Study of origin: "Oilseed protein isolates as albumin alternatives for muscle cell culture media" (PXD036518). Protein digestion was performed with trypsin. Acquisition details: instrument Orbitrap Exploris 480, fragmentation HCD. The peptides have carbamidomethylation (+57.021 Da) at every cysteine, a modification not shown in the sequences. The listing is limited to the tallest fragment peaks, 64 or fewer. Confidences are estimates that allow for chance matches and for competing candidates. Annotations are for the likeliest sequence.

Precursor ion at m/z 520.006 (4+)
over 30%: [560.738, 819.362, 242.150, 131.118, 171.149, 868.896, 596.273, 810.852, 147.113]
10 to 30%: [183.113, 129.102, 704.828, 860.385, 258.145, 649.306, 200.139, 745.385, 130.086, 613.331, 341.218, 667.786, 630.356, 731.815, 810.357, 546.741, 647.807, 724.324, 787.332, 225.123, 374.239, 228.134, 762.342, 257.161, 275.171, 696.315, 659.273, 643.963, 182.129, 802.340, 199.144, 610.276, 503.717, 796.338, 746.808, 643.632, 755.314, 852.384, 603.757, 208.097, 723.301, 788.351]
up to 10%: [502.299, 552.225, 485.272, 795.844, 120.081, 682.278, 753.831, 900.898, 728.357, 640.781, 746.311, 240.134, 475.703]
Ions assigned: {"y1": 147.113, "y2": 275.171, "y3": 374.239, "y4": 502.299, "y5": 630.356, "y11 2+": 647.807, "y12 2+": 704.828, "y13 2+": 762.342, "y14 2+": 819.362, "y15 2+": 868.896, "b2": 242.150, "b3": 341.218, "y1-H2O": 129.102, "y1-NH3": 130.086, "y2-H2O": 257.161, "y2-NH3": 258.145, "y4-NH3": 485.272, "y5-NH3": 613.331, "y12-NH3 2+": 696.315, "y13-NH3 2+": 753.831, "y14-H2O 2+": 810.357, "y14-NH3 2+": 810.852, "y15-NH3 2+": 860.385, "b2-NH3": 225.123, "VV-CO internal": 171.149, "VV internal": 199.144, "QV-CO internal": 200.139, "QV internal": 228.134}
What it could be:
1. IQVVNDNGQNVLDQQVQK + a calcium ion in place of two protons (+37.947 Da) (site open)	0.90